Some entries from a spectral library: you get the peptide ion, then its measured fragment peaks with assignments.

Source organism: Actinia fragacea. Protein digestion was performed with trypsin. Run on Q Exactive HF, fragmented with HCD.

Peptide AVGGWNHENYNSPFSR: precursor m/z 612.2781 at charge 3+
mz[110.071] = 10 (imm H)
mz[120.080] = 5 (imm F)
mz[129.102] = 2
mz[136.075] = 8 (imm Y)
mz[143.117] = 100 (a2)
mz[159.091] = 12 (imm W)
mz[171.112] = 31 (b2)
mz[175.118] = 7 (y1)
mz[187.070] = 2
mz[187.086] = 2
mz[210.305] = 5
mz[244.107] = 2 (internal GW)
mz[245.124] = 3 (y2-NH3)
mz[252.108] = 5 (internal NH)
mz[253.639] = 4 (y4++)
mz[262.149] = 4 (y2)
mz[267.107] = 3 (internal HE)
mz[301.127] = 5 (internal WN)
mz[341.216] = 10
mz[381.149] = 2 (internal NHE)
mz[382.115] = 2
mz[409.217] = 3 (y3)
mz[489.243] = 4 (y4-NH3)
mz[506.269] = 26 (y4)
mz[507.207] = 2
mz[524.234] = 9
mz[552.229] = 6
mz[593.300] = 16 (y5)
mz[617.265] = 4 (y10-NH3++)
mz[625.777] = 13 (y10++)
mz[636.249] = 2
mz[653.275] = 3
mz[656.766] = 3 (b12-NH3++)
mz[665.771] = 5
mz[674.287] = 6 (y11-NH3++)
mz[681.270] = 8
mz[682.795] = 6 (y11++)
mz[697.383] = 2
mz[707.343] = 14 (y6)
mz[767.321] = 4 (y12-NH3++)
mz[795.311] = 6
mz[795.839] = 3 (y13-NH3++)
mz[804.345] = 3 (y13++)
mz[804.852] = 5 (y13++ M+1)
mz[815.339] = 3
mz[815.839] = 6
mz[823.848] = 4 (y14-H2O++)
mz[824.347] = 23 (y14-NH3++)
mz[832.859] = 39 (y14++)
mz[870.406] = 8 (y7)
mz[882.389] = 2 (y15++)
mz[930.382] = 2
mz[958.372] = 3
mz[965.408] = 3 (b9)
mz[967.420] = 3 (y8-NH3)
mz[984.448] = 19 (y8)
mz[1072.416] = 3
mz[1095.477] = 3 (y9-H2O)
mz[1096.464] = 3 (y9-NH3)
mz[1113.490] = 20 (y9)
mz[1159.449] = 3
mz[1250.554] = 10 (y10)
mz[1364.588] = 3 (y11)
mz[1365.593] = 3 (y11 M+1)
Confidence: almost certain, 99%

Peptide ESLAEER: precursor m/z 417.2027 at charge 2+
mz[102.055] = 12 (a1)
mz[110.071] = 8
mz[112.087] = 2 (imm R-NH3)
mz[120.080] = 3
mz[126.054] = 8
mz[129.102] = 7
mz[130.086] = 3
mz[136.075] = 2
mz[144.065] = 2
mz[147.112] = 5
mz[157.133] = 5 (internal LA-CO)
mz[158.091] = 3 (y1-NH3)
mz[166.060] = 2
mz[167.092] = 2
mz[171.075] = 14
mz[172.071] = 2
mz[173.091] = 3 (internal AE-CO)
mz[173.128] = 7 (internal SL-CO)
mz[174.054] = 3
mz[175.118] = 21 (y1)
mz[181.060] = 4
mz[185.128] = 4 (internal LA)
mz[189.086] = 11 (a2)
mz[195.087] = 2
mz[197.102] = 3
mz[199.070] = 14 (b2-H2O)
mz[201.086] = 5 (internal AE)
mz[201.122] = 3 (internal SL)
mz[208.071] = 2
mz[210.475] = 3
mz[217.081] = 8 (b2)
mz[225.097] = 12
mz[252.624] = 2 (y4++)
mz[266.148] = 10
mz[269.123] = 4
mz[284.158] = 4
mz[286.150] = 2 (y2-H2O)
mz[287.133] = 4 (y2-NH3)
mz[294.143] = 8
mz[304.160] = 42 (y2)
mz[309.164] = 3 (y5++)
mz[312.153] = 12 (b3-H2O)
mz[331.664] = 4
mz[338.181] = 2
mz[345.186] = 4
mz[348.154] = 3
mz[365.179] = 3
mz[373.187] = 5
mz[383.190] = 2 (b4-H2O)
mz[398.164] = 3
mz[415.190] = 8 (y3-H2O)
mz[433.201] = 48 (y3)
mz[468.219] = 2
mz[486.228] = 5 (y4-H2O)
mz[487.211] = 2 (y4-NH3)
mz[495.224] = 2
mz[504.238] = 100 (y4)
mz[515.290] = 3
mz[549.274] = 3
mz[607.302] = 3
mz[608.307] = 7
mz[617.321] = 30 (y5)
mz[662.320] = 4
mz[704.353] = 10 (y6)
Confidence: almost certain, 99%

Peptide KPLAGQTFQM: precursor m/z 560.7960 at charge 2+
mz[101.071] = 25 (imm Q)
mz[102.055] = 5
mz[104.053] = 13 (imm M)
mz[110.072] = 6
mz[120.081] = 100 (imm F)
mz[129.066] = 4 (internal AG)
mz[129.103] = 24
mz[130.086] = 4
mz[133.032] = 9
mz[136.076] = 8
mz[147.113] = 5
mz[150.059] = 33 (y1)
mz[159.076] = 4
mz[159.092] = 4
mz[161.075] = 3
mz[165.102] = 6
mz[167.082] = 10
mz[173.129] = 5
mz[175.119] = 4
mz[183.149] = 4 (internal PL-CO)
mz[186.088] = 3 (internal GQ)
mz[189.069] = 4
mz[201.124] = 3
mz[210.836] = 3
mz[211.145] = 4 (internal PL)
mz[212.102] = 3
mz[213.087] = 9
mz[215.086] = 4
mz[221.129] = 10 (internal TF-CO)
mz[226.155] = 6 (b2)
mz[243.081] = 4
mz[249.124] = 5 (internal TF)
mz[260.107] = 37 (y2-H2O)
mz[261.091] = 28 (y2-NH3)
mz[276.135] = 9 (internal FQ)
mz[278.117] = 13 (y2)
mz[282.182] = 6 (internal PLA)
mz[298.181] = 3 (b6++)
mz[321.229] = 7 (b3-H2O)
mz[326.195] = 4
mz[339.239] = 7 (b3)
mz[339.701] = 5 (b7-H2O++)
mz[348.704] = 4 (b7++)
mz[390.724] = 3
mz[399.237] = 5
mz[408.159] = 6 (y3-NH3)
mz[410.276] = 8 (b4)
mz[410.715] = 3
mz[467.261] = 6 (internal PLAGQ)
mz[467.299] = 4 (b5)
mz[478.244] = 3
mz[484.324] = 4
mz[550.299] = 4
mz[593.271] = 5
mz[595.356] = 19 (b6)
mz[678.395] = 20 (b7-H2O)
mz[696.403] = 38 (b7)
mz[815.477] = 5 (a8)
mz[820.420] = 8
mz[825.463] = 6 (b8-H2O)
mz[843.472] = 26 (b8)
mz[860.499] = 3
mz[915.414] = 3
mz[971.533] = 6 (b9)
Confidence: almost certain, 99%

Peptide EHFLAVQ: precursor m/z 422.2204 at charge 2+
mz[101.071] = 13 (imm Q)
mz[102.055] = 11 (a1)
mz[110.071] = 24 (imm H)
mz[115.086] = 6
mz[116.070] = 10
mz[120.080] = 87 (imm F)
mz[129.065] = 5 (y1-H2O)
mz[129.102] = 18
mz[130.049] = 89 (y1-NH3)
mz[130.086] = 11
mz[133.042] = 5
mz[136.075] = 21
mz[141.101] = 7
mz[143.117] = 22 (internal AV-CO)
mz[147.076] = 100 (y1)
mz[147.112] = 16
mz[156.076] = 8
mz[169.096] = 7
mz[171.112] = 17 (internal AV)
mz[173.128] = 16
mz[175.118] = 10
mz[179.048] = 28
mz[183.112] = 5
mz[183.148] = 6
mz[187.107] = 21
mz[201.122] = 13
mz[219.133] = 7
mz[221.102] = 6
mz[229.116] = 6 (y2-NH3)
mz[241.063] = 9
mz[246.144] = 9 (y2)
mz[249.097] = 18 (b2-H2O)
mz[249.122] = 10
mz[254.148] = 7
mz[255.144] = 9
mz[260.195] = 5
mz[267.107] = 39 (b2)
mz[283.105] = 7
mz[285.133] = 7 (internal HF)
mz[288.201] = 6
mz[292.130] = 7
mz[293.135] = 8
mz[301.116] = 19
mz[359.104] = 5
mz[396.164] = 17 (b3-H2O)
mz[414.175] = 48 (b3)
mz[426.212] = 6
mz[472.285] = 34
mz[481.252] = 5
mz[509.248] = 12 (b4-H2O)
mz[512.291] = 16
mz[527.258] = 23 (b4)
mz[570.300] = 10 (a5)
mz[571.351] = 12
mz[580.284] = 6 (b5-H2O)
mz[598.294] = 42 (b5)
mz[625.372] = 7
mz[629.372] = 7
mz[672.399] = 26
mz[676.410] = 11
mz[697.362] = 5 (b6)
mz[743.434] = 12
mz[788.434] = 6
mz[824.493] = 5
Confidence: highly likely, 95%